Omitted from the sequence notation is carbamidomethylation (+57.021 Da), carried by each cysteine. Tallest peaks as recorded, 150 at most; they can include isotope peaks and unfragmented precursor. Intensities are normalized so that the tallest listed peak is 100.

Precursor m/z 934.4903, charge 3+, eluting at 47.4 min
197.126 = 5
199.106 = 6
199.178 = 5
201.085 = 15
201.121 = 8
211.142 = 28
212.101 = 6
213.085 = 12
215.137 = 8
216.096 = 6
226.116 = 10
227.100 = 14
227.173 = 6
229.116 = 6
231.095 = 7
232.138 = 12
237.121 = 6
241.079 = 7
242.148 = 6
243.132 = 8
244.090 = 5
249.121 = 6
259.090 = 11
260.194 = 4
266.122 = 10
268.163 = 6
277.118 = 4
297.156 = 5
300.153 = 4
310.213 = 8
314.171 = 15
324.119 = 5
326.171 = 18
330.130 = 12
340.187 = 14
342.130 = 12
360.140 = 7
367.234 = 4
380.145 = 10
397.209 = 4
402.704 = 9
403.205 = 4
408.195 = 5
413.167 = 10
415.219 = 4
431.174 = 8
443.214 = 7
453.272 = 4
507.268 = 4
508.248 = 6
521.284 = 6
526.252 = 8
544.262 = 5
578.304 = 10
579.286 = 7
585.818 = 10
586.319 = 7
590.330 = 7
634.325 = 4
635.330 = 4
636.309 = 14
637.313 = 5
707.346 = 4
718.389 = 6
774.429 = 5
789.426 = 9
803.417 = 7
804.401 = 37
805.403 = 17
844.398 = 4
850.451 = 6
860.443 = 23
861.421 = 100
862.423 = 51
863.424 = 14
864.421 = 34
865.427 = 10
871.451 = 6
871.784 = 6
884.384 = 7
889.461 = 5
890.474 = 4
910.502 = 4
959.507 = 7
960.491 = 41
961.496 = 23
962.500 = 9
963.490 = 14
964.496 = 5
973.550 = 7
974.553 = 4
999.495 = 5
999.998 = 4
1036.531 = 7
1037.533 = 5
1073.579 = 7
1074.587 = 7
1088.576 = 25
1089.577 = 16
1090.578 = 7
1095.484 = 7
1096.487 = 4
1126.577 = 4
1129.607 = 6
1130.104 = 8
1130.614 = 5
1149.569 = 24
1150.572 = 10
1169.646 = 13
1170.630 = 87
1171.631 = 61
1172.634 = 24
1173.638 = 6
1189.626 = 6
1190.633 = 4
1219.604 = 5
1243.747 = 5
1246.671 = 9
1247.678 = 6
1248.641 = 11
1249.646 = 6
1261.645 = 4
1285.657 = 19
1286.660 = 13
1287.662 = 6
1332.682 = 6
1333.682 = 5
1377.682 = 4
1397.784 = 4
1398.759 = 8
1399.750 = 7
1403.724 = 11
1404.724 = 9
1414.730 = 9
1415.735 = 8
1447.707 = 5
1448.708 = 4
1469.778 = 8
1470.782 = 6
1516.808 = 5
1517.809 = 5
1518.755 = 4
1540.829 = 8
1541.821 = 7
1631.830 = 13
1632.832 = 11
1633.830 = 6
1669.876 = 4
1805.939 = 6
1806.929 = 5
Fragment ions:
y2 +GR	232.14
y4 +FQ[+0.9840]	508.25
y5 +A	579.29
y6 +Q	707.35
y7 +P	804.40
y7++	402.70
y8 +G	861.42
y9 +V	960.49
y10 +L	1073.58
y11 +P	1170.63
y11++	585.82
y12 +D	1285.66
y13 +I	1398.76
y14 +A	1469.78
y15 +A	1540.83
y17 +HQ	1805.94
y21++	1129.61
b3 +IAE	314.17
b4 +E	443.21
b5 +T	544.26
b11	1261.65
b12 +A	1332.68
b13 +A	1403.72
b14 +I	1516.81
b15 +D	1631.83
y8-NH3	844.40
y12-H2O++	634.33
b5-H2O	526.25
a4	415.22
FQ[+0.9840] internal	277.12
PQA internal	297.16
PLV internal	310.21
IDP internal	326.17
AEE internal	330.13
PEL internal	340.19
EET-H2O internal	342.13
EET internal	360.14
PLVG internal	367.23
AIDP internal	397.21
AEET internal	431.17
PELI internal	453.27
PELIH internal	590.33
PELIHQ internal	718.39
y7++ isotope	403.21
y11++ isotope	586.32
y7 isotope	805.40
y8 isotope	862.42
y8 2nd isotope	863.42
y9 isotope	961.50
y9 2nd isotope	962.50
y10 isotope	1074.59
y21++ isotope	1130.10
y21++ 2nd isotope	1130.61
y11 isotope	1171.63
y11 2nd isotope	1172.63
y11 3rd isotope	1173.64
y12 isotope	1286.66
y12 2nd isotope	1287.66
b12 isotope	1333.68
b13 isotope	1404.72
y14 isotope	1470.78
b14 isotope	1517.81
y15 isotope	1541.82
b15 isotope	1632.83
b15 2nd isotope	1633.83
y17 isotope	1806.93
Ranked matches:
* IAEETPELIHQAAIDPLVGPQAFQ[+0.9840]GR: fair, 80%
* IAEETPELIHQAAIDPLVGPQ[+0.9840]AFQGR: speculative, 15%
Same sequence; the site is what is uncertain.

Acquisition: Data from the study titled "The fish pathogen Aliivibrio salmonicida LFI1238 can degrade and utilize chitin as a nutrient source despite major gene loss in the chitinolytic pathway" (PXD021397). The sample was prepared from Aliivibrio salmonicida LFI1238. Sample conditions: strain: LFI1238; medium: minimal medium with 1% beta-chitin as sole carbon source; time: mid-exponential phase. The proteins underwent trypsin digestion. The peptide ions were fragmented by HCD; the mass spectrometer was Q Exactive.